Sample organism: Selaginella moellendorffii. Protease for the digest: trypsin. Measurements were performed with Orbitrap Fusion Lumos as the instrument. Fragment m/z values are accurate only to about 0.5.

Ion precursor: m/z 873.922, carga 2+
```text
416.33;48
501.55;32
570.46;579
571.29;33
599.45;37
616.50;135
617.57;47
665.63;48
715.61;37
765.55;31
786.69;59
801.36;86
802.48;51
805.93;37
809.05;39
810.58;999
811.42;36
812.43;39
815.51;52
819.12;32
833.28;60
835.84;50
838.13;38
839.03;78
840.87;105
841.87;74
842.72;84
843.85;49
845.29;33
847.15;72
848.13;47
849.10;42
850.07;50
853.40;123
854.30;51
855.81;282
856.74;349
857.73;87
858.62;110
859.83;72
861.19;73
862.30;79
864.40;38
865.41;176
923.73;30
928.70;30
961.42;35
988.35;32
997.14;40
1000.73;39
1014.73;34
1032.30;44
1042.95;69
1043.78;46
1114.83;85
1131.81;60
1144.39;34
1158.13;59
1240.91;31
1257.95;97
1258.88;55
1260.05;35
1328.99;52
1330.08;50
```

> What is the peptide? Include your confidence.
M[+15.9949]AEAATNGGAAAVAETPAK
Estimated probability: 99%

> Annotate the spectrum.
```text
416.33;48 [n/a]
501.55;32 [n/a]
570.46;579 [n/a]
571.29;33 [n/a]
599.45;37 [y6-NH3]
616.50;135 [y6]
617.57;47 [y6+i]
665.63;48 [n/a]
715.61;37 [y7]
765.55;31 [n/a]
786.69;59 [y8]
801.36;86 [n/a]
802.48;51 [n/a]
805.93;37 [n/a]
809.05;39 [n/a]
810.58;999 [n/a]
811.42;36 [n/a]
812.43;39 [n/a]
815.51;52 [n/a]
819.12;32 [n/a]
833.28;60 [n/a]
835.84;50 [n/a]
838.13;38 [n/a]
839.03;78 [n/a]
840.87;105 [n/a]
841.87;74 [n/a]
842.72;84 [n/a]
843.85;49 [n/a]
845.29;33 [n/a]
847.15;72 [n/a]
848.13;47 [n/a]
849.10;42 [n/a]
850.07;50 [n/a]
853.40;123 [n/a]
854.30;51 [n/a]
855.81;282 [n/a]
856.74;349 [n/a]
857.73;87 [n/a]
858.62;110 [n/a]
859.83;72 [n/a]
861.19;73 [n/a]
862.30;79 [n/a]
864.40;38 [n/a]
865.41;176 [precursor-H2O²⁺]
923.73;30 [n/a]
928.70;30 [y10]
961.42;35 [n/a]
988.35;32 [n/a]
997.14;40 [n/a]
1000.73;39 [n/a]
1014.73;34 [b12-H2O]
1032.30;44 [n/a]
1042.95;69 [n/a]
1043.78;46 [n/a]
1114.83;85 [b13-NH3]
1131.81;60 [b13]
1144.39;34 [n/a]
1158.13;59 [n/a]
1240.91;31 [y14-NH3]
1257.95;97 [y14]
1258.88;55 [y14+i]
1260.05;35 [n/a]
1328.99;52 [y15]
1330.08;50 [y15+i]
```

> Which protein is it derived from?
glutamate synthase (NADH) (SELMODRAFT_439142, D8R2R8), residues 1628 to 1646.

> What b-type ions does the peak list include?
b13.

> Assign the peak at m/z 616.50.
mz=616.50; ion=y6; description=the last 6 residues (AETPAK), charge 1+